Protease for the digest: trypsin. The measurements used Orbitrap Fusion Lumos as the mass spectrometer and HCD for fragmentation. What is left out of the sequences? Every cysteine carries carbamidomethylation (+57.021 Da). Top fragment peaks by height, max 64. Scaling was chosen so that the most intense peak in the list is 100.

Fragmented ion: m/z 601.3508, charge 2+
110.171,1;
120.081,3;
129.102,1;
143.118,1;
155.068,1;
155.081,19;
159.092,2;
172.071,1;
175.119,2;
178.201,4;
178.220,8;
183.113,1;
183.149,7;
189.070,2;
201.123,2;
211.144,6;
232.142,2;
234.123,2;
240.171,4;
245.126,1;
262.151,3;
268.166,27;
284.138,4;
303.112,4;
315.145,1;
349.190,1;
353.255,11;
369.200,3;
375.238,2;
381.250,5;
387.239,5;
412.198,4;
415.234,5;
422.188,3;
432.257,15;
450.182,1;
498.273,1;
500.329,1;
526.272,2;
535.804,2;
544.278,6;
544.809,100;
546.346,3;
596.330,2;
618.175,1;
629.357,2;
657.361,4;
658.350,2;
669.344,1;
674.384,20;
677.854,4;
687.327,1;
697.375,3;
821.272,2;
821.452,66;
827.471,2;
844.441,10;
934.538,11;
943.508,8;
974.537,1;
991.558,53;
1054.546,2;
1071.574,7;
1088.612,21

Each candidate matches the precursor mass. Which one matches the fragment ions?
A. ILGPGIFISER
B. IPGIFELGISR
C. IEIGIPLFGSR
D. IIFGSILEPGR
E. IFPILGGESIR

B
b and y ions that find a matching peak: 5 for A, 15 for B, 4 for C, 4 for D and 5 for E.

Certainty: very high
Assignments: imm. F (120.08), PG internal (155.08), y1 (175.12), IS-H2O internal (183.11), a2 (183.15), IS internal (201.12), b2 (211.14), a3 (240.17), y2-NH3 (245.13), y2 (262.15), b3 (268.17), a4 (353.26), y3 (375.24), b4 (381.25), y4-NH3 (415.23), y4 (432.26), y10-H2O 2+ (535.80), PGIFE internal (544.28), y10 2+ (544.81), b6 (657.36), y6 (674.38), y7 (821.45), b8 (827.47), y8 (934.54), y9-NH3 (974.54), y9 (991.56), y10 (1088.61)
Likely also present: MGNFPWQVFTNIHGR/3 at m/z 601.96, with b2 (189.07), y2 (232.14), b3 (303.11), y3 (369.20), b4 (450.18), y5 (596.33), y6 (697.38), y7 (844.44), y8 (943.51), y9 (1071.57)